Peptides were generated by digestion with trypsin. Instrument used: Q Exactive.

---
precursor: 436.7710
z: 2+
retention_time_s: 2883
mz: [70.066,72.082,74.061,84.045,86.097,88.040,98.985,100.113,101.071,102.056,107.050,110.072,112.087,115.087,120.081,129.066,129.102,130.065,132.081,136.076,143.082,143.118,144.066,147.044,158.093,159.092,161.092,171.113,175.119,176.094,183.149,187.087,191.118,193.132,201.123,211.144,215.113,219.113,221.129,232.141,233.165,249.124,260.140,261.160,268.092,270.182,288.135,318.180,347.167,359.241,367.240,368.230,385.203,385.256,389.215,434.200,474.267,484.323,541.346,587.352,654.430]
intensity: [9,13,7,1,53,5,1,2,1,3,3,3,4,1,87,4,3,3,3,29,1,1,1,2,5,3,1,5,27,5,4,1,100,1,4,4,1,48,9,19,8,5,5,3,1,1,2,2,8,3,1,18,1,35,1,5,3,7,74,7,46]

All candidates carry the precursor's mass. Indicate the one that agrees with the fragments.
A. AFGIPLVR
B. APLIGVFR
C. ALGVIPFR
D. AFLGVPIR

D
b and y ions matched: 5 for A, 1 for B, 1 for C and 7 for D.

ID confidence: firm
Matched peaks: 70.07 is immonium P, 72.08 is immonium V, 86.10 is immonium L/I, 112.09 is immonium R-NH3, 120.08 is immonium F, 143.12 is int LG-CO, 158.09 is y1-NH3, 171.11 is int LG, 175.12 is y1, 183.15 is int PI-CO, 191.12 is a2, 211.14 is int PI, 219.11 is b2, 233.17 is int FL-CO, 261.16 is int FL, 270.18 is int LGV, 318.18 is int FLG, 368.23 is y3-NH3, 385.26 is y3, 389.22 is b4, 484.32 is y4, 541.35 is y5, 654.43 is y6